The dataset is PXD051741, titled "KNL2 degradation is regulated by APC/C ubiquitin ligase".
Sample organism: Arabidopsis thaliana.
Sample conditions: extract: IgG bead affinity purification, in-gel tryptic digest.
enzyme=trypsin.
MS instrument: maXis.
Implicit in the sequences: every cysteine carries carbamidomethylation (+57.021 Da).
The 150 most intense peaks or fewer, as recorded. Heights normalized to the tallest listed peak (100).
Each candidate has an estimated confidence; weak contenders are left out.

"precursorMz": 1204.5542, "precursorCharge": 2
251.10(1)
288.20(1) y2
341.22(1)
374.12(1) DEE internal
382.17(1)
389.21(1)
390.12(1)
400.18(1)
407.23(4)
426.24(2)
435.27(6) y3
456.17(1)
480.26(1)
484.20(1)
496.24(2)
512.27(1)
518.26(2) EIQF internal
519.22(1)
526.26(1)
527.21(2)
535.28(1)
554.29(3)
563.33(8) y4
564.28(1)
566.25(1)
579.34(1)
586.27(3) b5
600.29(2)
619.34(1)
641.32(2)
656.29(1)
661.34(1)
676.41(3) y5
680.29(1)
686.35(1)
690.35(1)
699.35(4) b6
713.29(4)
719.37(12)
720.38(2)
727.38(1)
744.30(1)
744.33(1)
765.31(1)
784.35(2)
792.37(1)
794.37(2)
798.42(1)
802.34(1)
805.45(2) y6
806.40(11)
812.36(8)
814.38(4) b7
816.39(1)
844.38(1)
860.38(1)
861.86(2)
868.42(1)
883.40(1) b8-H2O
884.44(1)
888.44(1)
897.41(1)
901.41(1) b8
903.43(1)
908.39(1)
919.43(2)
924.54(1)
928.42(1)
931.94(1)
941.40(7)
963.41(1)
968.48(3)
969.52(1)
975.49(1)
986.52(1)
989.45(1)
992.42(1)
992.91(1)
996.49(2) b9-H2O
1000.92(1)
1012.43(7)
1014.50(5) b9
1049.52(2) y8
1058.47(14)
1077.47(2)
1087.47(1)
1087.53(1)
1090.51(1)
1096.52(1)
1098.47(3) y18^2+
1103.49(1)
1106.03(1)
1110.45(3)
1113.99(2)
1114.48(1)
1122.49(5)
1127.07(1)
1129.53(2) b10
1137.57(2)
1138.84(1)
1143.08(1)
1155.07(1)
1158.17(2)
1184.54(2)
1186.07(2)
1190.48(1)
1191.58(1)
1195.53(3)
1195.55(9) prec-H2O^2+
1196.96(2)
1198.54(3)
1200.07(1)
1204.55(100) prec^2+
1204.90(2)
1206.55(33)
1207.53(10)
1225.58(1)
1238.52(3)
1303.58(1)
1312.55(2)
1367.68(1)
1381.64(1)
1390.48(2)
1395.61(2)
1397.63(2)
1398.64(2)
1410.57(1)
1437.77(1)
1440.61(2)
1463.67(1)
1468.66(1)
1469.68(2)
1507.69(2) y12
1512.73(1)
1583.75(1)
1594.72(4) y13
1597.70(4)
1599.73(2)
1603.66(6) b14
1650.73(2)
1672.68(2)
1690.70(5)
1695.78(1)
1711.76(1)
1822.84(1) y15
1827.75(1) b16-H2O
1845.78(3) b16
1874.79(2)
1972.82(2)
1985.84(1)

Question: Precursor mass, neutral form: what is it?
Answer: It is 2407.094 Da, since (m/z − 1.00728) × 2 gives that value.

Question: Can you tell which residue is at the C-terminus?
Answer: R = arginine.

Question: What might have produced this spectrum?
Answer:
1. VLDEELDSLDDDDEEIQFLR (prob. 0.99)

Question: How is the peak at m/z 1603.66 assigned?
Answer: m/z: 1603.66 | Ion: b14 | Description: the first 14 residues (VLDEELDSLDDDDE), charge 1+